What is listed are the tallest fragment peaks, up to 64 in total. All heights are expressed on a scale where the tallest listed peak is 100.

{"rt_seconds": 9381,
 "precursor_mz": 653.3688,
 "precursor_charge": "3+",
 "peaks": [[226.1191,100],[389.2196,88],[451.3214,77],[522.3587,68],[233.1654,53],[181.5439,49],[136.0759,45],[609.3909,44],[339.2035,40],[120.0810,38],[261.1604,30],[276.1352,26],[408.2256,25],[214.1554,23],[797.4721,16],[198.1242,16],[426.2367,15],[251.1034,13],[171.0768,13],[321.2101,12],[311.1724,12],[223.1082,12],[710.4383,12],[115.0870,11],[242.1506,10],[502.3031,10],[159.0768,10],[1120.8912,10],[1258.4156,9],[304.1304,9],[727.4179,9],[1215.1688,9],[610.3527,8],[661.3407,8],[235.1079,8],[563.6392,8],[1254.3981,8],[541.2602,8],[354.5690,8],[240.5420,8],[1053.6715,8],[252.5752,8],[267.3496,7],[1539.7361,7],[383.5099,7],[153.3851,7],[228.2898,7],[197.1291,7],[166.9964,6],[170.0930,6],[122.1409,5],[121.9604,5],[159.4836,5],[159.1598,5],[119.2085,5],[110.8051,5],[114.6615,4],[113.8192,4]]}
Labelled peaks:
* 451.32 = y1
* 522.36 = y2
* 609.39 = y3
* 710.44 = y4
* 797.47 = y5
* 261.16 = b2
* 389.22 = b3
* 502.30 = b4
* 727.42 = b6
* 233.17 = a2
* 159.08 = AS internal
* 198.12 = PQ-CO internal
* 214.16 = QI-CO internal
* 223.11 = SY-CO internal
* 226.12 = PQ internal
* 235.11 = YA internal
* 242.15 = QI internal
* 251.10 = SY internal
* 276.14 = FQ internal
* 339.20 = QIP internal
* 426.24 = PQIS internal
* 120.08 = imm. F
* 136.08 = imm. Y
Candidate sequences: {"LFQIPQISYASTSAK[TMTpro]": "confident"}
Explained intensity: 70%
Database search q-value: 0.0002
Measured neutral mass: 1957.085 Da

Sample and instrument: Sample source (organism): Mus musculus. Conditions of this sample: strain: Ts65Dn x B6C3F1 offspring; material: cerebral cortex synaptic fraction; extract: Triton-insoluble synaptic fraction. The proteins were cleaved with trypsin. What were the spectra measured on? Orbitrap Fusion.